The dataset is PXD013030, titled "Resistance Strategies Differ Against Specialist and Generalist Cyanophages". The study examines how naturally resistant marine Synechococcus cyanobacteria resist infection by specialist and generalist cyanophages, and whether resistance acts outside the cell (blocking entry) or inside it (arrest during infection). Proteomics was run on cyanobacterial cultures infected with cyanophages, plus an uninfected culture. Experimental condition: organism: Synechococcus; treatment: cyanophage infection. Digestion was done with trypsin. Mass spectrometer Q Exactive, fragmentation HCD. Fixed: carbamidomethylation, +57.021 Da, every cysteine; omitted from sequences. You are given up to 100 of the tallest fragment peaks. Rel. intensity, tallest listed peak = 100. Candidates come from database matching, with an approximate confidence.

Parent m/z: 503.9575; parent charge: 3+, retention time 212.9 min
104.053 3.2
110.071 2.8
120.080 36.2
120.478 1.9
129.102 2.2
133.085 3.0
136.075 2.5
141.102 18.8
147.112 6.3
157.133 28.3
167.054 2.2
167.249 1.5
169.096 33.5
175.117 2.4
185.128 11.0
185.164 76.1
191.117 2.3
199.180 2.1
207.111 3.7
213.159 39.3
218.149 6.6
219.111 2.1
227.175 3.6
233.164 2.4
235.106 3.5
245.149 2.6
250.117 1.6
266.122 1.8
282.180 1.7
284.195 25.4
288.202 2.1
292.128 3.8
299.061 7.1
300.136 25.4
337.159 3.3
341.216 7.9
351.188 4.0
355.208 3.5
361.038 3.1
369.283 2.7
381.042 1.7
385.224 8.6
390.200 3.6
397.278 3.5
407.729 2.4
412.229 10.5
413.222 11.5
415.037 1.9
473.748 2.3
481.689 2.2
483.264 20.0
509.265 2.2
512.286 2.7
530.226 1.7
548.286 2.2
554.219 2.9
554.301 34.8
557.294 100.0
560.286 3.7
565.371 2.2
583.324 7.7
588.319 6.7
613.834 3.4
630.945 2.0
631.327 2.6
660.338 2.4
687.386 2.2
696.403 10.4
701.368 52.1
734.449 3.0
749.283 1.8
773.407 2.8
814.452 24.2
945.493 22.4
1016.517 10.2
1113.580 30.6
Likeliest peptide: VLAIPAMLFAAGHAK
Estimated probability: 0.90
Could also be: VIALPAMLFAAGHAK 0.10
Formula: C71H116N18O16S; Precursor mass error: -2.0 ppm; Explained intensity: 84%; Bond coverage: 12 of 14; Neutral mass: 1508.851 Da
Annotated peaks (first sequence): 557.294 is y_11++, 185.164 is a_2+, 701.368 is y_7+, 213.159 is b_2+, 120.080 is F immonium, 554.301 is y_6+, 169.096 is internal PA, 1113.580 is y_11+, 157.133 is internal LA-CO, 300.136 is internal PAM, 284.195 is b_3+, 814.452 is y_8+, 945.493 is y_9+, 483.264 is y_5+, 141.102 is internal PA-CO, 413.222 is internal IPAM, 185.128 is internal LA, 412.229 is y_4+, 696.403 is b_7+, 218.149 is y_2+, 147.112 is y_1+, 351.188 is y_7++, 560.286 is internal PAMLF, 355.208 is y_3+, 397.278 is b_4+, 613.834 is y_12++, 337.159 is internal AAGH, 104.053 is M immonium, 110.071 is H immonium, 369.283 is a_4+, 631.327 is internal PAMLFA, 407.729 is y_8++, 191.117 is internal FA-CO, 565.371 is b_6+, 129.102 is y_1-H2O+, 219.111 is internal FA, 266.122 is internal AGH, 282.180 is internal AIP